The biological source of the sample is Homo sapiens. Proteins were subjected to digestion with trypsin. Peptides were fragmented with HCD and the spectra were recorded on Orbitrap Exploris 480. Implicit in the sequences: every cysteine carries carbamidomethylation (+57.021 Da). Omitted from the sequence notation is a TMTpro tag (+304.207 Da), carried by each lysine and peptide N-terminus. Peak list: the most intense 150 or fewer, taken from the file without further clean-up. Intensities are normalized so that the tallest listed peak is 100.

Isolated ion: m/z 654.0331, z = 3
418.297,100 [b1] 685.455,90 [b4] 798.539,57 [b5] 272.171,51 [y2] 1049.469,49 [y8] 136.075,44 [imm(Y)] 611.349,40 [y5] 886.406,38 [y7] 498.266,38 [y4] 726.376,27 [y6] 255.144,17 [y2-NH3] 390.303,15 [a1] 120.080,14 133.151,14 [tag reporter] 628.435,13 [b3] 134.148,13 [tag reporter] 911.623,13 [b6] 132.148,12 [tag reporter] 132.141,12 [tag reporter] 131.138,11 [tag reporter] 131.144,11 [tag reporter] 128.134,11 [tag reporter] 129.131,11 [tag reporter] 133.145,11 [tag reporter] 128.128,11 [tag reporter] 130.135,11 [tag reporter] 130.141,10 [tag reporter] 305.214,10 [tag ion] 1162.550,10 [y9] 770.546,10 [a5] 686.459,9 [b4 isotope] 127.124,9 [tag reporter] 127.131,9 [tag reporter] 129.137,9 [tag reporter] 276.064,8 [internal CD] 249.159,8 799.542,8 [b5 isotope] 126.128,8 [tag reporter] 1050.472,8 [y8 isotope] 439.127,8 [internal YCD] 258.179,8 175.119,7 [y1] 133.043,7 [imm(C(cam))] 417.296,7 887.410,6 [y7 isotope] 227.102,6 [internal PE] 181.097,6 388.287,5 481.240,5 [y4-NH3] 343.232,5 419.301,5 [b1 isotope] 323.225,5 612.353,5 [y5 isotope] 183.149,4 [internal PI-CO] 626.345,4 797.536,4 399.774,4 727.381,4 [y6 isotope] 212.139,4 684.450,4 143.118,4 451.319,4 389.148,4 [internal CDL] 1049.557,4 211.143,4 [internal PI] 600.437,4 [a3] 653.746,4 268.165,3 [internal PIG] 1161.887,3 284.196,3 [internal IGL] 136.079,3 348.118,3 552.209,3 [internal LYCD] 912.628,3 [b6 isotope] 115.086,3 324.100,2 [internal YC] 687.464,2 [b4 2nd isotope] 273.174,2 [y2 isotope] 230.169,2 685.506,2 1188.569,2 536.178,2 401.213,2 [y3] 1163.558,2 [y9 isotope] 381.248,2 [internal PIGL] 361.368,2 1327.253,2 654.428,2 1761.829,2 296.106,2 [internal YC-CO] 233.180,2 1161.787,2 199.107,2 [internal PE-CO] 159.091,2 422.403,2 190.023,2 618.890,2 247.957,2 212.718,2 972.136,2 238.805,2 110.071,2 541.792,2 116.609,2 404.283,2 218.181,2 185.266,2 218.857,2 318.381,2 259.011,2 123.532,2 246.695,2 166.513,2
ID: IPIGLLYCDLPEPR (secure, 99%)
Mods: only the fixed ones | Molecular formula: C84[13C]7H147N19[15N]2O24S | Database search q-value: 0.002 | Source protein: Serotransferrin (TF, P02787) | Location: 149-162 | Species: Homo sapiens | Measured neutral mass: 1959.077 Da | Cleavage: one end was not made by the enzyme